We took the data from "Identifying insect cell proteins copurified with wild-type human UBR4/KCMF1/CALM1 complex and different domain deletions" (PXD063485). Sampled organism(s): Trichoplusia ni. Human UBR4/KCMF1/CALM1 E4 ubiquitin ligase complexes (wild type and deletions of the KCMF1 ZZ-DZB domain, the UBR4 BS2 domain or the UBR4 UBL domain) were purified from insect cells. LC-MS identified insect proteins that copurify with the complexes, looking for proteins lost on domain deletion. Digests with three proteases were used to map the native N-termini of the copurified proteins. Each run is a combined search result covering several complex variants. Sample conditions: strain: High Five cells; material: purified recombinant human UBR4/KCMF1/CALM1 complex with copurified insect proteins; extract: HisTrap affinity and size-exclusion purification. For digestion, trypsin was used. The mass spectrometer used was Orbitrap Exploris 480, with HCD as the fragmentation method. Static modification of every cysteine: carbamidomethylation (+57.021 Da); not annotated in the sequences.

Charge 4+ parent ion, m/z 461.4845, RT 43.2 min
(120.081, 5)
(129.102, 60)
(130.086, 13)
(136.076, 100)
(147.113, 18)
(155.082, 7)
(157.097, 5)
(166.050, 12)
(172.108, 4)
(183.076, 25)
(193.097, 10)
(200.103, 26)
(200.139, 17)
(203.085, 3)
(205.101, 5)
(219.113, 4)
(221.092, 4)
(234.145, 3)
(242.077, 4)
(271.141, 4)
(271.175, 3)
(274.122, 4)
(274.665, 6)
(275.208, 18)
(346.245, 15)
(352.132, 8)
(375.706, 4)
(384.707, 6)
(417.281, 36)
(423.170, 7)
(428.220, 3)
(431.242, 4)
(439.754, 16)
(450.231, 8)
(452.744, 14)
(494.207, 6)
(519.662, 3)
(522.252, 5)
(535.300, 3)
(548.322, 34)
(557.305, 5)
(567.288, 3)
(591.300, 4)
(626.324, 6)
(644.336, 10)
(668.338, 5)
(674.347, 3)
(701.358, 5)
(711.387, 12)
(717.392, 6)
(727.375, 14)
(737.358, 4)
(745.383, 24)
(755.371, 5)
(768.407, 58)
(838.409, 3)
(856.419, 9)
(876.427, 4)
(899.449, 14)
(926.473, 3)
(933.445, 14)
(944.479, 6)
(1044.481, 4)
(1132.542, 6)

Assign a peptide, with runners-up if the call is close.
AQALRDTSTMGYMAAKK
Probability: 0.99

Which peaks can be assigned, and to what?
129.102	y1-H2O
130.086	y1-NH3
136.076	Y immonium
147.113	y1
172.108	a2
183.076	b2-NH3
193.097	internal GY-CO
200.103	b2
200.139	internal AK
203.085	internal MA
221.092	internal GY
271.141	b3
271.175	internal AAK
274.122	internal MAA
274.665	y5²⁺
275.208	y2
346.245	y3
352.132	internal MGY
384.707	y7²⁺
417.281	y4
423.170	internal GYMA
450.231	y8²⁺
548.322	y5
591.300	y16³⁺
711.387	y6
768.407	y7
899.449	y8
926.473	b9-H2O
944.479	b9
1132.542	b11

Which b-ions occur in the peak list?
b2, b3, b9 and b11.

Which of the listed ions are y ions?
y1, y2, y3, y4, y5, y6, y7, y8 and y16.

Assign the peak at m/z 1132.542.
It is b11 at m/z 1132.542: the first 11 residues (AQALRDTSTMG), charge 1+.

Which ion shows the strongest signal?
Ion Y immonium is the peak at m/z 136.076: the immonium ion of tyrosine.